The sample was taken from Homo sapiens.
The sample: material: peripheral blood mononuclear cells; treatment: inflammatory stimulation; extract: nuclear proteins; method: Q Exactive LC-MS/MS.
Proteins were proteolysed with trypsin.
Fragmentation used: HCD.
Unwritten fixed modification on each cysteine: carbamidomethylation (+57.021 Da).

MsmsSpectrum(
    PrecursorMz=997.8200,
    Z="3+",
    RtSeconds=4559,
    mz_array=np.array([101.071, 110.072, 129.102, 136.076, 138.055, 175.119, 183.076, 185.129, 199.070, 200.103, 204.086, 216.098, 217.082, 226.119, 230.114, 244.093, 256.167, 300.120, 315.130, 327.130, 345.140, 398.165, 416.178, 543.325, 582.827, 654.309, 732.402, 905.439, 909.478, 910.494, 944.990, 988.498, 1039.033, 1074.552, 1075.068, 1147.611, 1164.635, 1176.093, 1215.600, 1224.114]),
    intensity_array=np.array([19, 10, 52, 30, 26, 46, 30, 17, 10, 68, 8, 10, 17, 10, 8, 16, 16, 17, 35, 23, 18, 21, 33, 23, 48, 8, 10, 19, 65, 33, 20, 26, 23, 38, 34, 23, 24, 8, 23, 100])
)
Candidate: AQDTQPSDATSAPGAEGLEPPAAREPALSR selected as M+1
Match probability: 90%
Theoretical neutral mass: 2989.4377 Da
Protein match: Cyclic GMP-AMP synthase (CGAS, Q8N884)
Stretches of unproven order: A1-Q2, P6-D8, P13-E16, G17-E19, P20-E25, P26-S29
Peak labels:
ion	m/z
immonium Q	101.07
y1	175.12
b2-NH3	183.08
int AL	185.13
int DT-H2O	199.07
b2	200.10
int QD-CO	216.10
int DT	217.08
int QP	226.12
int TQ	230.11
int QD	244.09
int PSD	300.12
b3	315.13
int QDT-H2O	327.13
int QDT	345.14
b4-H2O	398.17
b4	416.18
y5	543.33
y11^2	582.83
y14^2	732.40
y18^2	909.48
y19^2	944.99
y20^2	988.50
y21^2	1039.03
y22^2	1074.55
y11-NH3	1147.61
y11	1164.64
y25-NH3^2	1215.60
y25^2	1224.11